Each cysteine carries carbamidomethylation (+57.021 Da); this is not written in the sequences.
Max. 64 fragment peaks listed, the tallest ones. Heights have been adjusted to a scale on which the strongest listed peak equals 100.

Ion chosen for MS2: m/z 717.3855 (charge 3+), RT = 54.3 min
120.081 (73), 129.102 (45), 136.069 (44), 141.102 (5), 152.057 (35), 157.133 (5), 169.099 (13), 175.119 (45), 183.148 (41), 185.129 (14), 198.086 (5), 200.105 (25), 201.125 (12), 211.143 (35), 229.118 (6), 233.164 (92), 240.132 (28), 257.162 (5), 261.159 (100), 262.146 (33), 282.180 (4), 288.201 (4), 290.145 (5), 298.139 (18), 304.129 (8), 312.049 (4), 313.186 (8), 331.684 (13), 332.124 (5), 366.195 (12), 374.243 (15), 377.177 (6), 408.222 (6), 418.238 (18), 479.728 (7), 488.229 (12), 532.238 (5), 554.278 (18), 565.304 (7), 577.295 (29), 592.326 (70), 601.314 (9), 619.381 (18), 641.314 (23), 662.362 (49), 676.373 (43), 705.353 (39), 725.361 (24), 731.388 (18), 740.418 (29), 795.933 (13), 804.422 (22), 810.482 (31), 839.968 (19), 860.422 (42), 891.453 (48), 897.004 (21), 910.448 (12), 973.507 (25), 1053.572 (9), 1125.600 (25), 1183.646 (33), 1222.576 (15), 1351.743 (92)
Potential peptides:
  IFLAQKPAPLLES[+79.9663]PFKDR	very strong, 99%
Molecular formula: C98H157N24O28P
Mass error: +0.5 ppm
Intensity explained: 62%
Bond coverage: 9 of 17
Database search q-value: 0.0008
Protein: AP-3 complex subunit beta-1 (AP3B1, O00203)
Organism: Homo sapiens
Measured neutral mass: 2149.135 Da
Residues the ladder does not order: I1-F2, A4-K6, P7-A8, P9-S13
Annotation: y1 = 175.12; y2 = 290.15; y3 = 418.24; y4 = 565.30; y5 = 662.36; y5(2+) = 331.68; y10(2+) = 641.31; y12(2+) = 725.36; b2 = 261.16; b3 = 374.24; y6-H3PO4 = 731.39; y6-H3PO4(2+) = 366.20; y7-H3PO4 = 860.42; y8-H3PO4 = 973.51; y10-H3PO4 = 1183.65; y10-H3PO4(2+) = 592.33; y12-H3PO4 = 1351.74; y12-H3PO4(2+) = 676.37; y13-H3PO4(2+) = 740.42; y15-H3PO4(2+) = 839.97; a2 = 233.16; int LA-CO = 157.13; int PL-CO = 183.15; int LA = 185.13; int AQ = 200.11; int PL = 211.14; int QK = 257.16; int APL = 282.18; int LAQ = 313.19; imm. F = 120.08

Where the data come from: Sampled organism(s): Homo sapiens. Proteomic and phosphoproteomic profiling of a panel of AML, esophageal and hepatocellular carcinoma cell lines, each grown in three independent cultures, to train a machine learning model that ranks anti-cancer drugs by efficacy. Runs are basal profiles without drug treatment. Experimental condition: material: cancer cell line. Digestion protease: trypsin. Mass spectrometer used: Q Exactive Plus.